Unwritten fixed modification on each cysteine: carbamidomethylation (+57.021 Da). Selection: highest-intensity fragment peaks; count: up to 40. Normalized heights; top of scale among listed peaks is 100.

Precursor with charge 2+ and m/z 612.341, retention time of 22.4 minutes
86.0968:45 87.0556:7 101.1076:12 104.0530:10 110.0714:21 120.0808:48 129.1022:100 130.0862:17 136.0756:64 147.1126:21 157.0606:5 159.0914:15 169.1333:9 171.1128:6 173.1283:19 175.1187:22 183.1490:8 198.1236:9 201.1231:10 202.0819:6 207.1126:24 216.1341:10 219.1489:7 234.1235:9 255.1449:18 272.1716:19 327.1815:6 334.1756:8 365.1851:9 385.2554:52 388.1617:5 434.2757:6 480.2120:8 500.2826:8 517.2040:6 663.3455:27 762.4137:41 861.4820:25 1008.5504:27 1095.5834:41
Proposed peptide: KSFVVYDIPR
Confidence: confident, 99%
PTMs: none
Chemical formula: C58H90N14O15
Matched intensity: 59%
Protein match: Ribosome biogenesis protein TSR1, putative (PF3D7_1451900, Q8IKV7)
Location: 134-143
Protein's organism: Plasmodium falciparum
Neutral mass: 1222.667 Da
Stretches of unproven order: none
Matched peaks:
- y1, 175.1187
- y2, 272.1716
- y3, 385.2554
- y4, 500.2826
- y5, 663.3455
- y6, 762.4137
- y7, 861.4820
- y8, 1008.5504
- y9, 1095.5834
- b2, 216.1341
- y2-NH3, 255.1449
- b2-H2O, 198.1236
- a1, 101.1076
- internal SFV, 334.1756
- L/I immonium, 86.0968
- F immonium, 120.0808
- Y immonium, 136.0756

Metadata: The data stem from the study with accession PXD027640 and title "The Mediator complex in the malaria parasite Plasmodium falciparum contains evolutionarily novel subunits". Organism(s): Plasmodium falciparum 3D7. The study asks whether Plasmodium falciparum has a Mediator complex. It identifies interaction partners of the conserved Mediator subunit PfMed31 by co-immunoprecipitation of HA-tagged PfMed31 from parasites, followed by mass spectrometry. Only one pull-down run is deposited. Co-immunoprecipitation of HA-tagged PfMed31 from P. falciparum 3D7 parasites; bound proteins analysed by LC-MS/MS on a Q Exactive. Experimental condition: strain: 3D7; genotype: PfMed31 HA-tagged; treatment: bait: PfMed31-HA. Enzyme used for proteolysis: trypsin. Data acquired on Q Exactive.